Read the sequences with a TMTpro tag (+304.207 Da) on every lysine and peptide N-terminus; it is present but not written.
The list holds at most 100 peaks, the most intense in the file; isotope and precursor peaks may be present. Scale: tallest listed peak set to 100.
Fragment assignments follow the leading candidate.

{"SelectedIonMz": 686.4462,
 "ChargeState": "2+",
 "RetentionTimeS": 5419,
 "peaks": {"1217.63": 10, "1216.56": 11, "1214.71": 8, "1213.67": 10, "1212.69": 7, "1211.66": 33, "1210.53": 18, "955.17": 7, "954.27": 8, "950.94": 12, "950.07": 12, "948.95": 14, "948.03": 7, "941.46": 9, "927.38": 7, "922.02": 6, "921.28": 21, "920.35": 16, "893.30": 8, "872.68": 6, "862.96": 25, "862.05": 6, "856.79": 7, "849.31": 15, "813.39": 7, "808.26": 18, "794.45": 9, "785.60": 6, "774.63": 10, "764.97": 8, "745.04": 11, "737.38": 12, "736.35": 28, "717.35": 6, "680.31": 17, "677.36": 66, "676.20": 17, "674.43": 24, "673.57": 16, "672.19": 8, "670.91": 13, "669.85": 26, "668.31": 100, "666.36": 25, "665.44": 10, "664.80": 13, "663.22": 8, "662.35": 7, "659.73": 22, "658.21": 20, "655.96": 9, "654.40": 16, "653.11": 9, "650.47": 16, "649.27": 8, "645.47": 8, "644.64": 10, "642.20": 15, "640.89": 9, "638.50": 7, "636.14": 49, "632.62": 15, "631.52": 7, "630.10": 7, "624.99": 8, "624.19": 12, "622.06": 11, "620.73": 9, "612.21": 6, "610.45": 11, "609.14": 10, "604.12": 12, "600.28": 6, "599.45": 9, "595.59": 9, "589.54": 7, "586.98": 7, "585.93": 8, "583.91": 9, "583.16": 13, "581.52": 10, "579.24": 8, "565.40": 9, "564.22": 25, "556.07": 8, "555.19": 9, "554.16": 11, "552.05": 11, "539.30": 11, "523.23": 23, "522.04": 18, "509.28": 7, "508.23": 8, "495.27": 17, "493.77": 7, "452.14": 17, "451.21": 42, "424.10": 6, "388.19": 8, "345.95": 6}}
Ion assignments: y1 at 451.21, y2 at 564.22, y4 at 736.35, y5 at 849.31, y6 at 920.35, b2 at 523.23, b3 at 636.14, b5 at 808.26, b6 at 921.28, a1 at 424.10, a2 at 495.27, precursor-H2O(2+) at 677.36, y2 isotope at 565.40
Possible peptides:
* FAITAIK | 98%
Modified residues: only the fixed ones; Monoisotopic mass: 1370.8783 Da; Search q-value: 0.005; Source protein: Small ribosomal subunit protein uS13 (RPS18, P62269); Position in protein: 28-34; Cleavage: one end was not made by the enzyme; Residues whose order the peaks leave open: T4-A5

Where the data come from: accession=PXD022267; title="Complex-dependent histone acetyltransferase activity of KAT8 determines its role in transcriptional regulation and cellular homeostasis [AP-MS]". Species sampled: Homo sapiens. Sample conditions: strain: THP-1; material: cells, anti-FLAG immunoprecipitate; treatment: anti-FLAG pull-down; mixed bait: parental, FLAG-KANSL2, FLAG-KANSL3, FLAG-KAT8. The protease used was trypsin. For these measurements the instrument was Orbitrap Fusion Lumos and fragmentation was done by CID. MS2 resolution: low (0.5 m/z tolerance).